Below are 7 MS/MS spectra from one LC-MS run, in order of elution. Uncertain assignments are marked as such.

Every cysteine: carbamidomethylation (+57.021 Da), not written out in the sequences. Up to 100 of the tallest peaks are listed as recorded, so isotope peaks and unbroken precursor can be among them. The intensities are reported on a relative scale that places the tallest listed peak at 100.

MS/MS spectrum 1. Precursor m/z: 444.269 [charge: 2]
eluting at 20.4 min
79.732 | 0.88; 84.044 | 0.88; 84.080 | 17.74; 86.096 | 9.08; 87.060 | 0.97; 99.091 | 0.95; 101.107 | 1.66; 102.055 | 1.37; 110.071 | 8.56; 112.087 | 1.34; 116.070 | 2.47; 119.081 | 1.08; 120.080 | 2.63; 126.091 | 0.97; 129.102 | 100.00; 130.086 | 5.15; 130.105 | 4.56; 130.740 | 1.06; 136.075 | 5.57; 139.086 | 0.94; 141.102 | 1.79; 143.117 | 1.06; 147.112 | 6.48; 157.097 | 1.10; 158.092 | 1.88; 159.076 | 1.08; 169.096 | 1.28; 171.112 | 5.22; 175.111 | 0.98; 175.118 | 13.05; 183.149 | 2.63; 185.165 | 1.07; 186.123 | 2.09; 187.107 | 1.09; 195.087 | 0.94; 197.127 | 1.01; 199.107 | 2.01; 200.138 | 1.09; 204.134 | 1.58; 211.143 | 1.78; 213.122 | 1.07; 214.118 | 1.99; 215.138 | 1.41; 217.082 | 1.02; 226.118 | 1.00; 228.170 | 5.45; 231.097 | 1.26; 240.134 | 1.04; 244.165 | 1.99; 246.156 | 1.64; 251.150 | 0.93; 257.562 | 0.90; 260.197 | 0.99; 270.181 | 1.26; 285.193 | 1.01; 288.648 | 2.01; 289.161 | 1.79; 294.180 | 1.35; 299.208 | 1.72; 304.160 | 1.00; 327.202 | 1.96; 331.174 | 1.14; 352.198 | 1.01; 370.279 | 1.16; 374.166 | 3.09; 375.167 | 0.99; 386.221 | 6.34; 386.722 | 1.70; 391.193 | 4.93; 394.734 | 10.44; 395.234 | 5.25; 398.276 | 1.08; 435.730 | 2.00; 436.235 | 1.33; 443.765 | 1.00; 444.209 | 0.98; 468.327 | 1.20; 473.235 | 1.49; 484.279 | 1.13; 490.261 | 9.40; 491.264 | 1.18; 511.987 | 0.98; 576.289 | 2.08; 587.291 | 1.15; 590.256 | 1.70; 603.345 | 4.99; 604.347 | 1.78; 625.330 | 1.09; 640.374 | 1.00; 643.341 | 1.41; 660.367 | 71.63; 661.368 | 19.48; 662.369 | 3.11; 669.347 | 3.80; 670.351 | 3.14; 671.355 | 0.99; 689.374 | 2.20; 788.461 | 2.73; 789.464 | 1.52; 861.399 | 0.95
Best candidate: VKGIVSER (almost certain)
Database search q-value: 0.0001
Protein: Aspartate--tRNA ligase (aspS, A0A2D3NFK7)
Position in protein: 73-80
Organism: Prevotella intermedia
Identified fragments: 84.04 -> immonium E-H2O; 84.08 -> immonium K-NH3; 86.10 -> immonium L/I; 101.11 -> immonium K; 102.06 -> immonium E; 112.09 -> immonium R-NH3; 143.12 -> GI-CO internal; 158.09 -> y1-NH3; 169.10 -> VS-H2O internal; 171.11 -> GI internal; 175.12 -> y1; 186.12 -> KG internal; 187.11 -> VS internal; 211.14 -> b2-NH3; 217.08 -> SE internal; 228.17 -> b2; 270.18 -> GIV internal; 285.19 -> b3; 299.21 -> KGI internal; 304.16 -> y2; 370.28 -> a4; 374.17 -> y3-NH3; 375.17 -> y3-NH3 13C; 386.22 -> y7-NH3 2+; 386.72 -> y7-NH3 2+ 13C; 391.19 -> y3; 394.73 -> y7 2+; 395.23 -> y7 2+ 13C; 398.28 -> b4; 473.24 -> y4-NH3; 490.26 -> y4; 491.26 -> y4 13C; 603.35 -> y5; 604.35 -> y5 13C; 643.34 -> y6-NH3; 660.37 -> y6; 661.37 -> y6 13C; 662.37 -> y6 13C2; 788.46 -> y7; 789.46 -> y7 13C

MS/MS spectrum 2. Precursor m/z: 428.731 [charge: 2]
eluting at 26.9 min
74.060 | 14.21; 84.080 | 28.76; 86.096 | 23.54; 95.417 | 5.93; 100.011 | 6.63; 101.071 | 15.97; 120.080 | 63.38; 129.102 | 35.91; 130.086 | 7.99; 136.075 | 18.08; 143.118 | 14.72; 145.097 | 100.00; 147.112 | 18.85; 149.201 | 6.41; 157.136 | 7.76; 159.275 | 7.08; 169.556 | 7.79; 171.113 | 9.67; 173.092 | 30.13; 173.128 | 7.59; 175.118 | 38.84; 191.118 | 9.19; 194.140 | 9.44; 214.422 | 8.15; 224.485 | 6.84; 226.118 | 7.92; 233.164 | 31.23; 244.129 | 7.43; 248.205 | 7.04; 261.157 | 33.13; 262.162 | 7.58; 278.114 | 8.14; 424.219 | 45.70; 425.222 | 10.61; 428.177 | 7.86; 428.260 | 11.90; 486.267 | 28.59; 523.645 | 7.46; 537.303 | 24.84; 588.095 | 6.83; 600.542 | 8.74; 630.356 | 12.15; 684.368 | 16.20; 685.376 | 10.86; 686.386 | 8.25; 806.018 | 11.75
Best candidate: TAFIYNK (almost certain)
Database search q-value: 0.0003
Identified fragments: 74.06 -> a1; 84.08 -> immonium K-NH3; 86.10 -> immonium L/I; 120.08 -> immonium F; 129.10 -> y1-H2O; 130.09 -> y1-NH3; 136.08 -> immonium Y; 145.10 -> a2; 147.11 -> y1; 173.09 -> b2; 244.13 -> y2-NH3; 261.16 -> y2; 262.16 -> y2 13C; 278.11 -> YN internal; 424.22 -> y3; 425.22 -> y3 13C; 537.30 -> y4; 684.37 -> y5; 685.38 -> y5 13C

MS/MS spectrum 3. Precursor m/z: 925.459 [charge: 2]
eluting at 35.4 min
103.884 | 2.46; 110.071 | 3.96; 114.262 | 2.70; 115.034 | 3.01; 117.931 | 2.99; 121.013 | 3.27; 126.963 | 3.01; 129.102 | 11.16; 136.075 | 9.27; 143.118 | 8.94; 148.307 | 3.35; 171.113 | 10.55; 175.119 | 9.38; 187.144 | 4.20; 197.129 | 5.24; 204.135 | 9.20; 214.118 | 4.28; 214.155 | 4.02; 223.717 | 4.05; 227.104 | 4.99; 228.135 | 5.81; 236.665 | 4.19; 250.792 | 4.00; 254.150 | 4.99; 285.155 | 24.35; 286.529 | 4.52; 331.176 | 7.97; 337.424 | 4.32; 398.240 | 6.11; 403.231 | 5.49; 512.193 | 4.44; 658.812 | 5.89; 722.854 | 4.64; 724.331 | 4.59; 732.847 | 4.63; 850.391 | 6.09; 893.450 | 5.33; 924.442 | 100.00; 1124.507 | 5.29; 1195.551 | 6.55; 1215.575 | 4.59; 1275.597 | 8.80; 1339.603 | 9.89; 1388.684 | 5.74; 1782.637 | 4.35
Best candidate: GINLLTNAM[Oxidation]DEMKAQGK (about even); GINLLTNAMDEM[Oxidation]KAQGK (less likely)
The fragments leave the site open.
Protein: Alanine--tRNA ligase (alaS, A0AAD1BIR5)
Position in protein: 406-422
Organism: Prevotella intermedia
Identified fragments (best match): 129.10 -> y1-H2O; 143.12 -> a2; 171.11 -> b2; 204.14 -> y2; 285.16 -> b3; 398.24 -> b4; 403.23 -> y4; 1124.51 -> y10; 1275.60 -> y12-CH4SO; 1339.60 -> y12; 1388.68 -> y13-CH4SO

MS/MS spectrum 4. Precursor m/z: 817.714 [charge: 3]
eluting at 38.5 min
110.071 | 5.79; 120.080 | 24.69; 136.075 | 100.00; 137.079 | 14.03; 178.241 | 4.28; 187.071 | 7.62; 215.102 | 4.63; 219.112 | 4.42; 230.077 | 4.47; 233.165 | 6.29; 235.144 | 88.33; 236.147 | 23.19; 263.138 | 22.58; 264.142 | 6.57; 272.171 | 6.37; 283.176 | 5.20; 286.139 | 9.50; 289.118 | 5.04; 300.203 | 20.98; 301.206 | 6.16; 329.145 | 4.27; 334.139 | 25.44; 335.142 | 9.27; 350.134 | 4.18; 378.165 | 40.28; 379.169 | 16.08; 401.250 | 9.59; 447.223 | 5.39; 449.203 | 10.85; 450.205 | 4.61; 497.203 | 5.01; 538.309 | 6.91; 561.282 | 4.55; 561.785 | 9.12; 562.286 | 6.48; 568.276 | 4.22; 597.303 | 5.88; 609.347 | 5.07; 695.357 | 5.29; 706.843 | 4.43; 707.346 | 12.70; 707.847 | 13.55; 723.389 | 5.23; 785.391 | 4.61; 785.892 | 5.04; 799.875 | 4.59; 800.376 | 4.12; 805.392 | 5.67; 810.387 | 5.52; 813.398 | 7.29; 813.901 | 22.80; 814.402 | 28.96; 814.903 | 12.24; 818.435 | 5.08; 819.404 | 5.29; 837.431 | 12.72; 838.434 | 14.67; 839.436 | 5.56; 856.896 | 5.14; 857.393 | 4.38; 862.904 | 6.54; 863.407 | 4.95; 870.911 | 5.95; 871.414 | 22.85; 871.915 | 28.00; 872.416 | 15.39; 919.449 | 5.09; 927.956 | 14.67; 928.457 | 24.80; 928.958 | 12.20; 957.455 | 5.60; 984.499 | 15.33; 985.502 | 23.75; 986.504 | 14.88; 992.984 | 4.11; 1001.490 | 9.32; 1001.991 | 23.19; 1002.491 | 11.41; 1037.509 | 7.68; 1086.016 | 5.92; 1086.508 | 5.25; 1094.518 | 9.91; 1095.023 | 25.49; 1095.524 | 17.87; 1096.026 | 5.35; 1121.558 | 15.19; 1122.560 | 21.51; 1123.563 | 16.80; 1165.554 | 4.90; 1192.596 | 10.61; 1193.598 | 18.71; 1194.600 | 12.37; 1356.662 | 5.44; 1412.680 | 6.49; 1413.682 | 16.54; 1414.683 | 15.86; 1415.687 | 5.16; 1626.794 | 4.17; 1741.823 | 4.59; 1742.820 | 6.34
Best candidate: YVDAFIDGGVGYTHFNNAHTPR (highly likely)
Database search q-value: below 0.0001
Identified fragments: 110.07 -> immonium H; 120.08 -> immonium F; 136.08 -> immonium Y; 137.08 -> immonium Y 13C; 187.07 -> DA internal; 215.10 -> VD internal; 219.11 -> AF internal; 230.08 -> DGG internal; 235.14 -> a2; 236.15 -> a2 13C; 263.14 -> b2; 264.14 -> b2 13C; 272.17 -> y2; 286.14 -> VDA internal; 329.15 -> DGGV internal; 334.14 -> DAF internal; 335.14 -> DAF internal 13C; 378.17 -> b3; 379.17 -> b3 13C; 447.22 -> DAFI internal; 449.20 -> b4; 450.21 -> b4 13C; 695.36 -> y6; 707.85 -> y12 2+; 785.89 -> y14 2+; 805.39 -> y15-H2O 2+; 814.40 -> y15 2+; 814.90 -> y15 2+ 13C; 862.90 -> y16-H2O 2+; 863.41 -> y16-H2O 2+ 13C; 871.92 -> y16 2+; 872.42 -> y16 2+ 13C; 919.45 -> y17-H2O 2+; 928.46 -> y17 2+; 928.96 -> y17 2+ 13C; 992.98 -> y18-H2O 2+; 1001.99 -> y18 2+; 1002.49 -> y18 2+ 13C; 1037.51 -> b10; 1086.02 -> y20-H2O 2+; 1094.52 -> b11; 1095.02 -> y20 2+; 1095.52 -> y20 2+ 13C; 1096.03 -> y20 2+ 13C2; 1742.82 -> y16

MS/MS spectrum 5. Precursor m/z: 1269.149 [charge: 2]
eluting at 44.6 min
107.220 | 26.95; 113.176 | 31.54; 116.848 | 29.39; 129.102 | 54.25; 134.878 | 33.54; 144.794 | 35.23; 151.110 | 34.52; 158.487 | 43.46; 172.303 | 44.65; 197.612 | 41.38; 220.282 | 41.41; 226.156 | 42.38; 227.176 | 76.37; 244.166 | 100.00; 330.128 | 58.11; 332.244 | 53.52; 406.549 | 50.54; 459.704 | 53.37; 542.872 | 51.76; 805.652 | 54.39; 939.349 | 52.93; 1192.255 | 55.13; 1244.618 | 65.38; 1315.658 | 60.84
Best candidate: ILSAYKDNVAFAEGPEIEQFAPK (about even)
Identified fragments: 129.10 -> y1-H2O; 226.16 -> y2-H2O; 227.18 -> b2; 244.17 -> y2; 1244.62 -> y11; 1315.66 -> y12

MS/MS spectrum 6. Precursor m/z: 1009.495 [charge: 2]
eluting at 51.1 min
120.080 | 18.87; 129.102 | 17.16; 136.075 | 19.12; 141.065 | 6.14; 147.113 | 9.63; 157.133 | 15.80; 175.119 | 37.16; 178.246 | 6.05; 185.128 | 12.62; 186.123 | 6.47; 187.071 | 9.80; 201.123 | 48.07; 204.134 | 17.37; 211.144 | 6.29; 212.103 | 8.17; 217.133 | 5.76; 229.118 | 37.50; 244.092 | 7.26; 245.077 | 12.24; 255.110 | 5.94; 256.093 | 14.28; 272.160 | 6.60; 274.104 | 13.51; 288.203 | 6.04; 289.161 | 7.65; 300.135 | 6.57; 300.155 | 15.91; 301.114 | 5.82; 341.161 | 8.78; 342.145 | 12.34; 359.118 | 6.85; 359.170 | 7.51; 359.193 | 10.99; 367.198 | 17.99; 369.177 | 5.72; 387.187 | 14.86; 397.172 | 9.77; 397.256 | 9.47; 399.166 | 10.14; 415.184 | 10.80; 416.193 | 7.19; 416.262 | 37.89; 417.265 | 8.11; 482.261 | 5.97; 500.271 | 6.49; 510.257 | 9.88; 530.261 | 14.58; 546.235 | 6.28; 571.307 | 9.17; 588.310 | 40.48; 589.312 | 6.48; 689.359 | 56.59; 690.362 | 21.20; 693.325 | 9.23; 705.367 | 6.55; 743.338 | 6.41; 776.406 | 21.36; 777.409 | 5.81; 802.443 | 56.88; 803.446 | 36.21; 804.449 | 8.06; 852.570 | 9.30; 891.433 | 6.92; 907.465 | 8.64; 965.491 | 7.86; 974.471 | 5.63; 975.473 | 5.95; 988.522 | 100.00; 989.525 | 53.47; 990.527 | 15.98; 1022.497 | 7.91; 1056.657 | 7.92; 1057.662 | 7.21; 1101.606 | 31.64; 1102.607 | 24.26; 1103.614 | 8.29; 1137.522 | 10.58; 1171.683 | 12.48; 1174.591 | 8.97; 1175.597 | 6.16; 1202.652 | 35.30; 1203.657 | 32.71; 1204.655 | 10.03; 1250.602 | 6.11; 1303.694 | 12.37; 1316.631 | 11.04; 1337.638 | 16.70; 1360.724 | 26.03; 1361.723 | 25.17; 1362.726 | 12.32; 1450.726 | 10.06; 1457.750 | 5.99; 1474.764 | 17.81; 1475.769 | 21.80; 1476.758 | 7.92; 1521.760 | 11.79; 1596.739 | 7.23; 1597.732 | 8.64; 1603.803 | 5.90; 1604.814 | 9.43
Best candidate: DLADENGTTLWLTGDQIR (almost certain)
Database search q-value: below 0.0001
Protein: Aspartate-semialdehyde dehydrogenase (asd, A0AAD1BHK0)
Position in protein: 313-330
Organism: Prevotella intermedia
Identified fragments: 157.13 -> LA-CO internal; 175.12 -> y1; 185.13 -> LA internal; 187.07 -> AD internal; 201.12 -> a2; 229.12 -> b2; 244.09 -> EN internal; 245.08 -> DE internal; 256.09 -> TGD-H2O internal; 272.16 -> a3; 274.10 -> TGD internal; 288.20 -> y2; 300.16 -> b3; 301.11 -> ENG internal; 359.12 -> DEN internal; 387.19 -> a4; 397.17 -> b4-H2O; 415.18 -> b4; 416.26 -> y3; 417.27 -> y3 13C; 588.31 -> y5; 589.31 -> y5 13C; 689.36 -> y6; 690.36 -> y6 13C; 802.44 -> y7; 803.45 -> y7 13C; 804.45 -> y7 13C2; 988.52 -> y8; 989.53 -> y8 13C; 990.53 -> y8 13C2; 1101.61 -> y9; 1102.61 -> y9 13C; 1103.61 -> y9 13C2; 1202.65 -> y10; 1203.66 -> y10 13C; 1204.66 -> y10 13C2; 1303.69 -> y11; 1360.72 -> y12; 1361.72 -> y12 13C; 1362.73 -> y12 13C2; 1457.75 -> y13-NH3; 1474.76 -> y13; 1475.77 -> y13 13C; 1603.80 -> y14; 1604.81 -> y14 13C

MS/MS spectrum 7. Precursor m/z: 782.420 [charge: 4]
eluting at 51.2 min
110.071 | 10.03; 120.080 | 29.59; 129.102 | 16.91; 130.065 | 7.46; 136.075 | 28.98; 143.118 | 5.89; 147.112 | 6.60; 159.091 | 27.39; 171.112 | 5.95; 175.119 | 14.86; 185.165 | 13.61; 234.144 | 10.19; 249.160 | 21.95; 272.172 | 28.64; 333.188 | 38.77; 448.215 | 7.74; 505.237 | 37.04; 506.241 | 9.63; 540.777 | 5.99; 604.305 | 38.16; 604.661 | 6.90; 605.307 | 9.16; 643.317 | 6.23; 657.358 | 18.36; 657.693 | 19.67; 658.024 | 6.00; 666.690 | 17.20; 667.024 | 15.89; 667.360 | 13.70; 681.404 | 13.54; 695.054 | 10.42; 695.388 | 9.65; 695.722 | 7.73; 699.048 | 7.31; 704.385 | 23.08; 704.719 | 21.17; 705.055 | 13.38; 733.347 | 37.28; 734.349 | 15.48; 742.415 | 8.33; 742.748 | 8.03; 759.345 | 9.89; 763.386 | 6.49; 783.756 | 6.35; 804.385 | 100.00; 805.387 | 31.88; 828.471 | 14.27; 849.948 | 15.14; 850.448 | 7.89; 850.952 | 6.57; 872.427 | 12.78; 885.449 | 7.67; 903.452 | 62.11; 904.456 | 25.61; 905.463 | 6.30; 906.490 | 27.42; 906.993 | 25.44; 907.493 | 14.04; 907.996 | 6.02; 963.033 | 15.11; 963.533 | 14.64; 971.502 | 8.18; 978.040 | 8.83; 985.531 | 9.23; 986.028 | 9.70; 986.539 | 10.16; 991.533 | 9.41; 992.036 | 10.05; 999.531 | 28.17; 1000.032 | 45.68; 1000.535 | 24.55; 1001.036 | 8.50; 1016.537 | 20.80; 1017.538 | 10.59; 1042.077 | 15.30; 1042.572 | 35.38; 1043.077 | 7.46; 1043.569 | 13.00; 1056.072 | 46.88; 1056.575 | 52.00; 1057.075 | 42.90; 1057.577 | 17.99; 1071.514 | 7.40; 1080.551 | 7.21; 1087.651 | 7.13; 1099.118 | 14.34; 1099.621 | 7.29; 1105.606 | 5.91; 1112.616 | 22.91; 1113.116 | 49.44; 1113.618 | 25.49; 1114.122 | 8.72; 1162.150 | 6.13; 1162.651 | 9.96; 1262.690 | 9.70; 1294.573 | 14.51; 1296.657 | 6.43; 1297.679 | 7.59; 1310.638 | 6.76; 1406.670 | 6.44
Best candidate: RPISINFVDKERNELWLLVAEVGDGTR (almost certain)
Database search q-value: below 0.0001
Identified fragments: 120.08 -> immonium F; 143.12 -> VA-CO internal; 159.09 -> immonium W; 171.11 -> VA internal; 175.12 -> y1; 333.19 -> y3; 448.22 -> y4; 505.24 -> y5; 506.24 -> y5 13C; 604.31 -> y6; 604.66 -> b15 3+; 605.31 -> y6 13C; 666.69 -> b16 3+; 667.02 -> b16 3+ 13C; 667.36 -> b16 3+ 13C2; 681.40 -> b6; 704.39 -> b17 3+; 704.72 -> b17 3+ 13C; 705.06 -> b17 3+ 13C2; 733.35 -> y7; 734.35 -> y7 13C; 804.39 -> y8; 805.39 -> y8 13C; 828.47 -> b7; 849.95 -> b14 2+; 850.45 -> b14 2+ 13C; 850.95 -> b14 2+ 13C2; 885.45 -> y9-H2O; 903.45 -> y9; 904.46 -> y9 13C; 905.46 -> y9 13C2; 906.49 -> b15 2+; 906.99 -> b15 2+ 13C; 907.49 -> b15 2+ 13C2; 908.00 -> b15 2+ 13C3; 999.53 -> b16 2+; 1000.03 -> b16 2+ 13C; 1000.54 -> b16 2+ 13C2; 1001.04 -> b16 2+ 13C3; 1016.54 -> y10; 1017.54 -> y10 13C; 1042.57 -> b9; 1043.57 -> b9 13C; 1056.07 -> b17 2+; 1056.58 -> b17 2+ 13C; 1057.08 -> b17 2+ 13C2; 1057.58 -> b17 2+ 13C3; 1112.62 -> b18 2+; 1113.12 -> b18 2+ 13C; 1113.62 -> b18 2+ 13C2; 1114.12 -> b18 2+ 13C3; 1162.15 -> b19 2+; 1162.65 -> b19 2+ 13C; 1297.68 -> y12-H2O

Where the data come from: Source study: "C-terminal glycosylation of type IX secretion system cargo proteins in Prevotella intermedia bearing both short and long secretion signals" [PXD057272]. Sample source (organism): Prevotella intermedia ATCC 25611 = DSM 20706. Sample details: strain: ATCC 25611; medium: brain-heart infusion and tryptic soy broth with hemin, vitamin K and cysteine; time: 24 h growth. The peptides come from proteins digested with trypsin. Analysis was carried out on Orbitrap Fusion Lumos.